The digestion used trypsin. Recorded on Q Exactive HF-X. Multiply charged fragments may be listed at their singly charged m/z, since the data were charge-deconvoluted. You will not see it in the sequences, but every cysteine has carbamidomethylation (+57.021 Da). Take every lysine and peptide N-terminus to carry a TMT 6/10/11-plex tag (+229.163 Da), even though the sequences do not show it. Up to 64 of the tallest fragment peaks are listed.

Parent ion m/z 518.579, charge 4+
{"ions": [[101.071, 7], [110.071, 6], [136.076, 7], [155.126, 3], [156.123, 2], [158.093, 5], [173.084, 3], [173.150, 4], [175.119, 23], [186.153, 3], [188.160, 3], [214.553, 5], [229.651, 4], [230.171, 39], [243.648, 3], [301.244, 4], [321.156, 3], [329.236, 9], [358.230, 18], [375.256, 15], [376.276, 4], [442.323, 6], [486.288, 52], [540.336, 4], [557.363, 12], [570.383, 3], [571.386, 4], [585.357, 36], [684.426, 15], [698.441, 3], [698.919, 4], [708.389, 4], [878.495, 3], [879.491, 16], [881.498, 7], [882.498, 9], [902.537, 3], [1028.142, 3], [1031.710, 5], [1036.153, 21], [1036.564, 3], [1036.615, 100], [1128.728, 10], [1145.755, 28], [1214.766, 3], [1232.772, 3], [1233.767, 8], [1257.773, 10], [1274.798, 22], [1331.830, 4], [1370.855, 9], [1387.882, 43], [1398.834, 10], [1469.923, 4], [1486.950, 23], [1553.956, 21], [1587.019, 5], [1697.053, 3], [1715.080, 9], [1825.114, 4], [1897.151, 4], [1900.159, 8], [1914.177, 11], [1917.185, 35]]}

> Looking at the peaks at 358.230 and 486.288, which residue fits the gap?
The step is 128.058; glutamine (Q) has residue mass 128.059 and matches it.

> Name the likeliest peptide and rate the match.
1) QQVVLENAAKKR, probability 99%

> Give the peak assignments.
mz,ion
101.071,imm(Q)
158.093,y1-NH3
175.119,y1
230.171,tag ion
358.230,b1
486.288,b2
557.363,a3
585.357,b3
684.426,b4
1031.710,y5
1036.153,prec^2+
1128.728,y6-NH3
1145.755,y6
1257.773,y7-NH3
1274.798,y7
1370.855,y8-NH3
1387.882,y8
1469.923,y9-NH3
1486.950,y9
1697.053,y11-NH3

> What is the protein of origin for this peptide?
Exosome complex component 10 (EXOSC10, Q01780), residues 769 to 780.